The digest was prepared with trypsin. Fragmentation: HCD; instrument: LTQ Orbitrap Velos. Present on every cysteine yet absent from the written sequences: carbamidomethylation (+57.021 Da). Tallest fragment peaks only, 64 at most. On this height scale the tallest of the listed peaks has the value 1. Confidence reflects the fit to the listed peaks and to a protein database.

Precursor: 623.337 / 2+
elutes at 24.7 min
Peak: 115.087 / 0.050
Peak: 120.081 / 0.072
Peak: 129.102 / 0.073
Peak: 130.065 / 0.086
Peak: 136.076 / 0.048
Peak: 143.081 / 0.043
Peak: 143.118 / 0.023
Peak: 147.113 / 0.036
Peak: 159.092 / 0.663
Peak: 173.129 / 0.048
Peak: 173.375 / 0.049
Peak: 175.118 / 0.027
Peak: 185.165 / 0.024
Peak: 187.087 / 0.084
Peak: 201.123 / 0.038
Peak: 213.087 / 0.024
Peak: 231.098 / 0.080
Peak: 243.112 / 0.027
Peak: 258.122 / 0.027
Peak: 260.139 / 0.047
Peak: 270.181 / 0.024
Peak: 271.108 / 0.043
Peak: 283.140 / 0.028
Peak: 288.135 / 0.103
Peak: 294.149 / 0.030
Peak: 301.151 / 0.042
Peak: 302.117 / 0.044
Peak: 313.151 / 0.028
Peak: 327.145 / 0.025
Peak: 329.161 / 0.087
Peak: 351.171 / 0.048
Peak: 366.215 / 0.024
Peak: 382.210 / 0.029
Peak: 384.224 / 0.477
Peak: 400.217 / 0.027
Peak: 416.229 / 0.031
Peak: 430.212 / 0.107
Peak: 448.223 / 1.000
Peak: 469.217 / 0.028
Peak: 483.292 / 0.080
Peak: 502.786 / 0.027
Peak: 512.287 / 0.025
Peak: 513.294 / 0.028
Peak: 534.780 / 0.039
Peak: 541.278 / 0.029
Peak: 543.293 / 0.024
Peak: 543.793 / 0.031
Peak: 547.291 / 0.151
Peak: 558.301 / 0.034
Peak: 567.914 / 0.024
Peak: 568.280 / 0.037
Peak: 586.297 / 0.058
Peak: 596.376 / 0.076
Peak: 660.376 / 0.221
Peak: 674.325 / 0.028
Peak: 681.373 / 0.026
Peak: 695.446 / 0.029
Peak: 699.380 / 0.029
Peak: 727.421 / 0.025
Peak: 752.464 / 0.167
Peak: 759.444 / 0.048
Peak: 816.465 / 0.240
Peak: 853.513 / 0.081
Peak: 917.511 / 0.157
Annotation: 115.087 = a2 | 129.102 = y1-H2O | 143.081 = b2 | 147.113 = y1 | 159.092 = immonium W | 258.122 = internal-AW | 260.139 = internal-WT-CO | 270.181 = internal-GVI | 288.135 = internal-WT | 294.149 = y2 | 302.117 = internal-PGM(+15.99) | 329.161 = b3 | 351.171 = y3 | 384.224 = y4-CH4SO | 430.212 = b4 | 448.223 = y4 | 469.217 = b5-H2O | 483.292 = y5-CH4SO | 543.293 = y10-H2O(2+) | 543.793 = y10-H2O(2+) isotope | 547.291 = y5 | 558.301 = a6 | 586.297 = b6 | 596.376 = y6-CH4SO | 660.376 = y6 | 681.373 = b7-H2O | 695.446 = y7-CH4SO | 699.380 = b7 | 752.464 = y8-CH4SO | 759.444 = y7 | 816.465 = y8 | 853.513 = y9-CH4SO | 917.511 = y9
Matches:
* AAWTGVIVPGM(+15.99)K, probability 0.99
PTMs: oxidation on M11
Chemical formula: C57H92N14O15S
Backbone bonds with an ion: 10 of 11
Neutral mass: 1244.659 Da
Order taken from the database: none